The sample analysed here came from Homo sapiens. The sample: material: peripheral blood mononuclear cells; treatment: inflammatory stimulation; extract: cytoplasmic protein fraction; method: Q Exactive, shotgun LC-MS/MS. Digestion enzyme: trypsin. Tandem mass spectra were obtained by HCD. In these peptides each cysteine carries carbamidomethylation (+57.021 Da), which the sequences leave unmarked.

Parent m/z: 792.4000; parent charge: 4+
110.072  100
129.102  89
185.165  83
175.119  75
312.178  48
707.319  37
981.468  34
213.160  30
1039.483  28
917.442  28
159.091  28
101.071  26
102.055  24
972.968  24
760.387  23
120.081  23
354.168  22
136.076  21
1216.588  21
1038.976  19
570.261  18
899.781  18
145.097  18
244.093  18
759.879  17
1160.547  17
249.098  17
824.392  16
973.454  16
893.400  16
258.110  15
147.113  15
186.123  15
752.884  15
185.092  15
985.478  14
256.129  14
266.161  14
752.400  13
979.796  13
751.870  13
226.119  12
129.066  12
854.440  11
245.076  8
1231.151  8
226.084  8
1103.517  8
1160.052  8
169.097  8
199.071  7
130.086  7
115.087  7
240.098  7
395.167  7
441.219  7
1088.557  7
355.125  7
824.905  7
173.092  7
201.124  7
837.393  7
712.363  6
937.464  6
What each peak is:
imm Q	101.071
imm E	102.055
imm H	110.072
imm W	159.091
y1+	175.119
a2+	185.165
b2+	213.160
internal-EQ-H2O	240.098
internal-DQ	244.093
internal-EQ	258.110
internal-HK	266.161
y2+	312.178
y5++	354.168
internal-EQH	395.167
y3+	441.219
y4+	570.261
y5+	707.319
y11++	759.879
y11++ isotope	760.387
y12++	824.392
y6+	893.400
y20+++	899.781
y13++	917.442
y14-NH3++	972.968
y14++	981.468
y22+++	985.478
y15++	1038.976
y15++ isotope	1039.483
y8-NH3+	1103.517
y17++	1160.052
y17++ isotope	1160.547
y18++	1216.588
Best match: VLEQHKLNKDQWEERIQVWHEEHR
Estimated confidence: 0.99
Next best: none
PTMs: none | Molecular formula: C140H212N44O41 | Calculated monoisotopic mass: 3165.5857 Da | Precursor error: -4.7 ppm | Share of listed intensity explained: 66% | Cleavages seen: 15 of 23 | Source protein: Moesin (MSN, P26038) | Residues: 157-180 | Species: Homo sapiens | Precursor neutral mass: 3165.571 Da | Order not shown by the fragments: V1-L2, E3-Q4, H5-K6, N8-K9, E14-V18